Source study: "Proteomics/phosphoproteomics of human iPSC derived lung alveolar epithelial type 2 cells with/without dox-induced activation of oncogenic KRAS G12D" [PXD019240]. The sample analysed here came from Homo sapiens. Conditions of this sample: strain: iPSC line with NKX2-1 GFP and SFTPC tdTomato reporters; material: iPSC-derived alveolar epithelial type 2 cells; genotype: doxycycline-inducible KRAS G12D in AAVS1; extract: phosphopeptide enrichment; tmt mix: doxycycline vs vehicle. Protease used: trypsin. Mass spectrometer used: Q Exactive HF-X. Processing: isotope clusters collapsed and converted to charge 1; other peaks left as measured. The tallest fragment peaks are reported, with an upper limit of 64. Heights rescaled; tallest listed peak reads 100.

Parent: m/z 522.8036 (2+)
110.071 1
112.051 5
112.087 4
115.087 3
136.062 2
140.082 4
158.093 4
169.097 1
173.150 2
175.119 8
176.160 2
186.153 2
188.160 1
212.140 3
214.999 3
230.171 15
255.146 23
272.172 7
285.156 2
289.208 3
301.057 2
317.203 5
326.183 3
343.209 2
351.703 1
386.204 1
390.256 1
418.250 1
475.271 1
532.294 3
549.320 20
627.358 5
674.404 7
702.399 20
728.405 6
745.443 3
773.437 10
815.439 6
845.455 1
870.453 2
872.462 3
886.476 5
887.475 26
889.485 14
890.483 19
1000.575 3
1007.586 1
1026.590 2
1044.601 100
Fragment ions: imm. R-NH3 (112.087); y1-NH3 (158.093); y1 (175.119); whole tag (230.171); y2-NH3 (255.146); y2 (272.172); internal GGK[Acetyl] (285.156); a1 (289.208); b1 (317.203); y3-NH3 (326.183); y3 (343.209); b5++ (351.703); internal TGGK[Acetyl] (386.204); a2 (390.256); b2 (418.250); b3 (475.271); b4 (532.294); y6 (627.358); a5 (674.404); b5 (702.399); y7 (728.405); a6 (745.443); b6 (773.437); prec (1044.601)
First choice: [TMT6plex]-STGGK[Acetyl]APR - probable, 90%
Elemental formula: C41[13C]4H78N13[15N]O14; Error: -0.0 ppm; Bond coverage: 7 of 7; Precursor neutral mass: 1043.593 Da